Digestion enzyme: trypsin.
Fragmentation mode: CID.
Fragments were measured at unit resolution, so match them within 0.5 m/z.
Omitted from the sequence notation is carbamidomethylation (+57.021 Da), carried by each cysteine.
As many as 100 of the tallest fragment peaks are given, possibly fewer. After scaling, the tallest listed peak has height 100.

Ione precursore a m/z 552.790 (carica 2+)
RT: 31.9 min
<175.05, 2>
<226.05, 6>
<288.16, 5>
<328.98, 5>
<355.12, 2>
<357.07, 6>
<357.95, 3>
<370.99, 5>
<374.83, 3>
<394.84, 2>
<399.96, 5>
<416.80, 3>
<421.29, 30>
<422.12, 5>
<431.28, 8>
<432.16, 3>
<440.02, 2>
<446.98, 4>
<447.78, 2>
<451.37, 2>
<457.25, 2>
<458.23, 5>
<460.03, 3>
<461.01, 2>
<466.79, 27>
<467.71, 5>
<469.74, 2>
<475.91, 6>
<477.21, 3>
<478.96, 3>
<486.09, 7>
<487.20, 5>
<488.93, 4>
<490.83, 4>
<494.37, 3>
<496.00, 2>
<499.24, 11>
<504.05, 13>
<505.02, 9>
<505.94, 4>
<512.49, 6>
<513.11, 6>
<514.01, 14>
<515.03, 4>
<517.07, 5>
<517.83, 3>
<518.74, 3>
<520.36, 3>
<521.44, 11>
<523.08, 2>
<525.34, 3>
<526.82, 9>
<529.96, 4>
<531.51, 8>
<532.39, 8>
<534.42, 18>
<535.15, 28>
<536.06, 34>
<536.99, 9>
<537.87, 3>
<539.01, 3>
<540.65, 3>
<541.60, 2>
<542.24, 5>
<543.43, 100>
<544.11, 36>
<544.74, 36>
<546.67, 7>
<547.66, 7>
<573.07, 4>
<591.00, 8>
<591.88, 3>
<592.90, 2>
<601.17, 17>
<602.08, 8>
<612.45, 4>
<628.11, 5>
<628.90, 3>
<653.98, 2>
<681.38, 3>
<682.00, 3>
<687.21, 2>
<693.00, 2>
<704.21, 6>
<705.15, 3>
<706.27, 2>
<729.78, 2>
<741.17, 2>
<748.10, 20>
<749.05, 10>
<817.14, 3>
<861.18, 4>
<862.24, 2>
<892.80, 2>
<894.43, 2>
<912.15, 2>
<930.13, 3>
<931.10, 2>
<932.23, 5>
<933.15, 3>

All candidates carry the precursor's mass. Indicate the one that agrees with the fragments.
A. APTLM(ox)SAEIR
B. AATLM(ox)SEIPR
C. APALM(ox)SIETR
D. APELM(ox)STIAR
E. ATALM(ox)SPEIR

E - ATALM(ox)SPEIR.

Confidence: firm, 99%
Fragment assignments: 328.98 -> a4, 357.07 -> b4, 431.28 -> y7++, 466.79 -> y8++, 486.09 -> b5-H2O, 504.05 -> b5, 514.01 -> y4, 515.03 -> y4 13C, 543.43 -> precursor-H2O++, 544.74 -> precursor-NH3++, 573.07 -> b6-H2O, 591.00 -> b6, 591.88 -> b6 13C, 601.17 -> y5, 602.08 -> y5 13C, 748.10 -> y6, 749.05 -> y6 13C, 817.14 -> b8, 861.18 -> y7, 862.24 -> y7 13C, 912.15 -> b9-H2O, 932.23 -> y8, 933.15 -> y8 13C